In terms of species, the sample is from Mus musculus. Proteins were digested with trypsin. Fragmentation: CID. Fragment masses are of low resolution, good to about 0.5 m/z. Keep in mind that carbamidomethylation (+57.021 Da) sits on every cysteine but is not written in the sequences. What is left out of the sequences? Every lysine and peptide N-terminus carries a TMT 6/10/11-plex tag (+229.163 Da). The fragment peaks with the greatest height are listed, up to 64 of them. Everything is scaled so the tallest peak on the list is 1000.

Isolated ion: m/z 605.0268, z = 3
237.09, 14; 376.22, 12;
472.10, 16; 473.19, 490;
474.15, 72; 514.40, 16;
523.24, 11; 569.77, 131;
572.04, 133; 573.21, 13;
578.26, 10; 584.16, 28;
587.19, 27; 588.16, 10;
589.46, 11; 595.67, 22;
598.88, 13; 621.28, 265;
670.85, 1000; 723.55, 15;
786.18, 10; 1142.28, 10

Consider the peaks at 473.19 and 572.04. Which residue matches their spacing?
Difference 98.85, in line with valine (V) (residue mass 99.07).

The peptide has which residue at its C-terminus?
Lysine, i.e. K.

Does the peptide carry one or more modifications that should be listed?
No modification to report.

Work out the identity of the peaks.
m/z 473.19: y2 +PK
m/z 572.04: y3 +V
m/z 584.16: b3 +LLQ
m/z 621.28: b9^2+
m/z 670.85: b10^2+ +V
m/z 474.15: y2 M+1
m/z 573.21: y3 M+1

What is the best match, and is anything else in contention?
LLQSPCVDVVPK (very strong)

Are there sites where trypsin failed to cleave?
No.

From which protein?
Sodium-coupled neutral amino acid transporter 7 (Slc38a7, Q8BWH0), residues 25 to 36.